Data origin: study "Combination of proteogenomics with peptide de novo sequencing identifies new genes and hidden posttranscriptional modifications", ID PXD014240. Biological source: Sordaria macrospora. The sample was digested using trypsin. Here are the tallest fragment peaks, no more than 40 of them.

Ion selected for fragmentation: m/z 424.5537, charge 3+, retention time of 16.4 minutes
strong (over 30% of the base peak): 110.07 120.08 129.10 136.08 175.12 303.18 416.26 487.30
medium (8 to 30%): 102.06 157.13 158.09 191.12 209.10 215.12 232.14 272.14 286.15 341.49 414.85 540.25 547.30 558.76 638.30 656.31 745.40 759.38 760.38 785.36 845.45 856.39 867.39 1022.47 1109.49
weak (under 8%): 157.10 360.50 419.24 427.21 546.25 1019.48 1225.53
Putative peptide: FAAHTGAQ[Deamidated]AIAGR, confident
Mods: deamidation on Q8 | Formula: C55H86N18O17 | Monoisotopic mass: 1270.6418 Da | Intensity explained: 56% | Bonds covered: 7 of 12 | Source protein: Small ribosomal subunit protein uS2 (RPS0, A0A8S8ZKC6) | Protein positions: 92-104 | Residues whose order the peaks leave open: F1-H4, T5-A7
Assigned peaks: 175.12 [y1+ +R] | 232.14 [y2+ +G] | 303.18 [y3+ +A] | 416.26 [y4+ +I] | 487.30 [y5+ +A] | 845.45 [y9+] | 427.21 [b4+] | 656.31 [b7+ +TGA] | 785.36 [b8+ +Q[Deamidated]] | 856.39 [b9+ +A] | 158.09 [y1-NH3+] | 215.12 [y2-NH3+] | 286.15 [y3-NH3+] | 272.14 [b3-H2O+] | 191.12 [a2+] | 209.10 [int. AH] | 110.07 [imm. H] | 120.08 [imm. F]